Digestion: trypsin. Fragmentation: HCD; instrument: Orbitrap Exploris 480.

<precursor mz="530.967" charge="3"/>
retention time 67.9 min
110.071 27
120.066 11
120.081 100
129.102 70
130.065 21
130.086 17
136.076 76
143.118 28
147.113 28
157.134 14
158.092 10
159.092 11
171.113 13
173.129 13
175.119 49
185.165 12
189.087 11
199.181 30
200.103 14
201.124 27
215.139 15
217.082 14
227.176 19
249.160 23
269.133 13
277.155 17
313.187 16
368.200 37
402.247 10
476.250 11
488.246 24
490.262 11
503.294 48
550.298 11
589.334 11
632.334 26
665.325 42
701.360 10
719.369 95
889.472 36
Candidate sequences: {"YLAQLLGISETQVR": "99%"}
Elemental formula: C71H119N19O22 | Theoretical neutral mass: 1589.8777 Da | Matched intensity: 41% | Bonds covered: 9 of 13 | Neutral mass: 1589.879 Da | Order not fixed by the main ion series: Y1-L2, A3-Q4, G7-I8, Q12-V13
Ions assigned: 719.369 = y6; 136.076 = imm Y; 175.119 = y1; 503.294 = y4; 889.472 = y8; 632.334 = y5; 249.160 = a2; 277.155 = b2; 313.187 = LAQ internal; 589.334 = b5; 476.250 = b4; 701.360 = y6-H2O; 402.247 = y3; 158.092 = y1-NH3